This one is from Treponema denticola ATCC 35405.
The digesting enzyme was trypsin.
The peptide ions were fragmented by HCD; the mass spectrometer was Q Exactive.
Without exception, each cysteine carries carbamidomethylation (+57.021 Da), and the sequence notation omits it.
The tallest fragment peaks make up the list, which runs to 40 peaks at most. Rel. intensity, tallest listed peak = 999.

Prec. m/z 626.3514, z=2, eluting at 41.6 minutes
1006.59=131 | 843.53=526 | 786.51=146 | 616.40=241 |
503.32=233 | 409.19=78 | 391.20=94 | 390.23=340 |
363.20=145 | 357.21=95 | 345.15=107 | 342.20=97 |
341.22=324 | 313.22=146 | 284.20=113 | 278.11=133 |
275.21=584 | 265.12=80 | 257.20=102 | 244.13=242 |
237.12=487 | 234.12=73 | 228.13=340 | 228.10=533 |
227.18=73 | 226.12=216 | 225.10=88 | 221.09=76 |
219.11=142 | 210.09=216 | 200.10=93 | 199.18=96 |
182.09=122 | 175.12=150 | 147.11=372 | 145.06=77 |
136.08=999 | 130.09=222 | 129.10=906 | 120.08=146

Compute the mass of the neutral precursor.
Computed: 1250.688 Da. Method: (m/z − 1.00728) × 2.

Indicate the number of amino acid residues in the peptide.
Peptide length = 12 residues.

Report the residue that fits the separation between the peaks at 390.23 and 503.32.
Between the peaks lies a gap of 113.09, matching leucine or isoleucine (L/I), for which the residue mass is 113.08.

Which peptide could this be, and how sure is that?
GSTYGGIIIDKK
Confidence: confident, 99%

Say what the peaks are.
m/z 129.10: y1-H2O
m/z 130.09: y1-NH3
m/z 136.08: Y immonium
m/z 145.06: b2
m/z 147.11: y1
m/z 199.18: internal-II-CO
m/z 221.09: internal-YG
m/z 227.18: internal-II
m/z 228.10: b3-H2O
m/z 228.13: internal-GGI
m/z 237.12: internal-TY-CO
m/z 244.13: internal-DK
m/z 257.20: y2-H2O
m/z 265.12: internal-TY
m/z 275.21: y2
m/z 278.11: internal-YGG
m/z 284.20: internal-GII
m/z 341.22: internal-GGII
m/z 342.20: internal-IID
m/z 357.21: internal-IDK
m/z 390.23: y3
m/z 391.20: internal-YGGI
m/z 503.32: y4
m/z 616.40: y5
m/z 786.51: y7
m/z 843.53: y8
m/z 1006.59: y9

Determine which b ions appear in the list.
b2.